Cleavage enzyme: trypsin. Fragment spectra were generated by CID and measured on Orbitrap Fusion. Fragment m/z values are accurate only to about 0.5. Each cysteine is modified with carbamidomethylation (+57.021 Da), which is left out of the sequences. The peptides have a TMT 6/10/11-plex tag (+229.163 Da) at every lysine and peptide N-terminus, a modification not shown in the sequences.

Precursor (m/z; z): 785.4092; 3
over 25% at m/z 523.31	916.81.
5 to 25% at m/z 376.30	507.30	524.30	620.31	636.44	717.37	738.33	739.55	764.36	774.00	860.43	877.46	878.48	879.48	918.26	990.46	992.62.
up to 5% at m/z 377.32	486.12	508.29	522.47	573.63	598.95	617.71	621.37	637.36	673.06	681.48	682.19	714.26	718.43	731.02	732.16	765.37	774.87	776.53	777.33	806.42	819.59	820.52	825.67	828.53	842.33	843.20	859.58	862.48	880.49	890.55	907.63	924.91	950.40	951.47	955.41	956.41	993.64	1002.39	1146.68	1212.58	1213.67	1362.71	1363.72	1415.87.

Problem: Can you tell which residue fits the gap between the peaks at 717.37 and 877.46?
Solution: gap=160.09; residue=cysteine (C) with carbamidomethylation; residue mass=160.03

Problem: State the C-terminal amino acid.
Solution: K, lysine.

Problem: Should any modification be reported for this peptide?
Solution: No modifications to list.

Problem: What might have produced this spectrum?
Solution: GGYPLCPGDSEIDQLFK
Probability correct: 0.99

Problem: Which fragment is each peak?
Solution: 376.30 y1, 523.31 y2, 636.44 y3, 764.36 y4, 879.48 y5, 992.62 y6, 739.55 y11²⁺, 819.59 y12²⁺, 507.30 b3, 717.37 b5, 877.46 b6, 738.33 b12²⁺, 916.81 b15²⁺, 990.46 b16²⁺, 907.63 b15-H2O²⁺, 377.32 y1 M+1, 508.29 b3 M+1, 524.30 y2 M+1, 637.36 y3 M+1, 718.43 b5 M+1, 765.37 y4 M+1, 878.48 b6 M+1, 880.49 y5 M+1, 993.64 y6 M+1